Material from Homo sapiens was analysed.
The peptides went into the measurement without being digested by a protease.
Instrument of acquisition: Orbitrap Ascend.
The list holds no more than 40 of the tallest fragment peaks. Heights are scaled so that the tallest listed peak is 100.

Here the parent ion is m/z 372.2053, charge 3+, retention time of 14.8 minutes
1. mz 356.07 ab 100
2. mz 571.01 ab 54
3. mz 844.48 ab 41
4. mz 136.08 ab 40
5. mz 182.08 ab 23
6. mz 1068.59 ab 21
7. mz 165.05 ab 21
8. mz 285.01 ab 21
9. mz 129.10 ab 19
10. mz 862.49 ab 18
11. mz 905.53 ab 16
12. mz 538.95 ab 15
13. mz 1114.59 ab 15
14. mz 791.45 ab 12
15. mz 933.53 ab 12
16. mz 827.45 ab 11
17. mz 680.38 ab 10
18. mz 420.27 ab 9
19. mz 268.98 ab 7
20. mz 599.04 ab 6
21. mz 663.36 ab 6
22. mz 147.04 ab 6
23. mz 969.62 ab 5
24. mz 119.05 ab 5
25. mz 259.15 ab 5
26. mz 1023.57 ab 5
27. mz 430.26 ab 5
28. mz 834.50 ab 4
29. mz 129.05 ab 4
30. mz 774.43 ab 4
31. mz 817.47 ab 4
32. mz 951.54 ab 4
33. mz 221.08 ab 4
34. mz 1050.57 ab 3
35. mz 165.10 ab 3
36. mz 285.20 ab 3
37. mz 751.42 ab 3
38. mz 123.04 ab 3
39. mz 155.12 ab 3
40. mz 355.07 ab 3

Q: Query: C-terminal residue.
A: Tyrosine, written Y.

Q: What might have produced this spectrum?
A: RKYNTKAAY
Probability: 0.99

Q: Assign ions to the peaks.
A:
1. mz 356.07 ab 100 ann ?
2. mz 571.01 ab 54 ann ?
3. mz 844.48 ab 41 ann b7-18
4. mz 136.08 ab 40 ann immonium Y
5. mz 182.08 ab 23 ann y1
6. mz 1068.59 ab 21 ann ?
7. mz 165.05 ab 21 ann ?
8. mz 285.01 ab 21 ann ?
9. mz 129.10 ab 19 ann ?
10. mz 862.49 ab 18 ann b7
11. mz 905.53 ab 16 ann a8
12. mz 538.95 ab 15 ann ?
13. mz 1114.59 ab 15 ann ?
14. mz 791.45 ab 12 ann b6
15. mz 933.53 ab 12 ann b8
16. mz 827.45 ab 11 ann ?
17. mz 680.38 ab 10 ann ?
18. mz 420.27 ab 9 ann a3
19. mz 268.98 ab 7 ann ?
20. mz 599.04 ab 6 ann ?
21. mz 663.36 ab 6 ann b5
22. mz 147.04 ab 6 ann ?
23. mz 969.62 ab 5 ann ?
24. mz 119.05 ab 5 ann ?
25. mz 259.15 ab 5 ann ?
26. mz 1023.57 ab 5 ann ?
27. mz 430.26 ab 5 ann b3-18
28. mz 834.50 ab 4 ann a7
29. mz 129.05 ab 4 ann ?
30. mz 774.43 ab 4 ann b6-17
31. mz 817.47 ab 4 ann ?
32. mz 951.54 ab 4 ann ?
33. mz 221.08 ab 4 ann ?
34. mz 1050.57 ab 3 ann ?
35. mz 165.10 ab 3 ann ?
36. mz 285.20 ab 3 ann b2
37. mz 751.42 ab 3 ann ?
38. mz 123.04 ab 3 ann ?
39. mz 155.12 ab 3 ann ?
40. mz 355.07 ab 3 ann ?